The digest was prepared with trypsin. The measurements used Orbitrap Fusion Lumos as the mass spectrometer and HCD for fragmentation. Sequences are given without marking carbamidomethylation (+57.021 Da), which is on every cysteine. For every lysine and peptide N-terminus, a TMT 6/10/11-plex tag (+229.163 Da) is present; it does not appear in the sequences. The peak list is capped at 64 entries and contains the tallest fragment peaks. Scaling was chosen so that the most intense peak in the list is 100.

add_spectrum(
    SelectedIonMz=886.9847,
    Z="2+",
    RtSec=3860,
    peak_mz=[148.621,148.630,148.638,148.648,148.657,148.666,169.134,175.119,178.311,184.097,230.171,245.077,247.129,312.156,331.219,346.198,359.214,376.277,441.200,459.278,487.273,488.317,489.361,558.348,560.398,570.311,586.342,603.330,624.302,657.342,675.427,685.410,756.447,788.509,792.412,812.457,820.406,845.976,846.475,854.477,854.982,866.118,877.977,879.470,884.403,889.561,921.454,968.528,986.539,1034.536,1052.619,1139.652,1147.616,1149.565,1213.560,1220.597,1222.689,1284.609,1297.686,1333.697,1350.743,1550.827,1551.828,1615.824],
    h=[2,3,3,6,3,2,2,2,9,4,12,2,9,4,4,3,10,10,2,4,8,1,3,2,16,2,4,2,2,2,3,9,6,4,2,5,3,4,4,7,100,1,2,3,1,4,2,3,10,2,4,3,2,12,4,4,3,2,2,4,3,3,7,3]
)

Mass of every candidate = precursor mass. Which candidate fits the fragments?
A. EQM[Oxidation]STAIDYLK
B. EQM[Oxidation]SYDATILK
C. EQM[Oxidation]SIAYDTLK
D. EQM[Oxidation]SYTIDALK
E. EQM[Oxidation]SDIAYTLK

D

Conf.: 99%
What each peak is: y(1) at 376.277, y(2) at 489.361, y(3) at 560.398, y(4) at 675.427, y(5) at 788.509, y(6) at 889.561, y(7) at 1052.619, y(8) at 1139.652, b(1) at 359.214, b(2) at 487.273, b(5) at 884.403, b(8) at 1213.560, b(9) at 1284.609, y(9)-CH4SO at 1222.689, y(10)-CH4SO at 1350.743, b(3)-CH4SO at 570.311, b(4)-CH4SO at 657.342, b(5)-CH4SO at 820.406, b(6)-CH4SO at 921.454, b(7)-CH4SO at 1034.536, b(8)-CH4SO at 1149.565, b(9)-CH4SO at 1220.597, a(1) at 331.219, a(2) at 459.278, prec-CH4SO^2 at 854.982, prec-H2O^2 at 877.977, intact tag at 230.171